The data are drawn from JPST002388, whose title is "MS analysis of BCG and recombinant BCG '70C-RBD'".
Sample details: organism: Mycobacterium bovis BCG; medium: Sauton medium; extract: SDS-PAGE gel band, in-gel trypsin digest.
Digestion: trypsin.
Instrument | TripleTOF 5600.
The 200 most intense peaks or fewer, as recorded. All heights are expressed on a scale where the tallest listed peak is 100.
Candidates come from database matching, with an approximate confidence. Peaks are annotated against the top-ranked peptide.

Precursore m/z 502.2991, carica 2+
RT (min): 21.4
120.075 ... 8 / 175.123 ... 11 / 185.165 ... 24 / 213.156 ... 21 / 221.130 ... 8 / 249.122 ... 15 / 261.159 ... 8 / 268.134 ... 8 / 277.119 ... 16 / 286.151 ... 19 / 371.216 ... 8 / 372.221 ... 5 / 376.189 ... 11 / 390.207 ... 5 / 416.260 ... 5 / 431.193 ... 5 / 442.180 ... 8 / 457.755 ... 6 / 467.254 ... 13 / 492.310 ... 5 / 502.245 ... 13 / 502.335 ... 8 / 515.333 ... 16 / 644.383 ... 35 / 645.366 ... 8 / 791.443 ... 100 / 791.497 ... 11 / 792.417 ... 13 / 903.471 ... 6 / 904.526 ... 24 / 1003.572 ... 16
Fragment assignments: 175.123: y1, 416.260: y3, 515.333: y4, 644.383: y5, 791.443: y6, 904.526: y7, 213.156: b2, 286.151: y2-17, 185.165: a2, 249.122: FE-28 internal, 261.159: LF internal, 277.119: FE internal, 376.189: FEV internal
Peptide: VLFEVLQR
Confidence: 99%
Elemental formula: C47H78N12O12
Mass error: -2.6 ppm
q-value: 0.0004
Residues whose order the peaks leave open: L6-Q7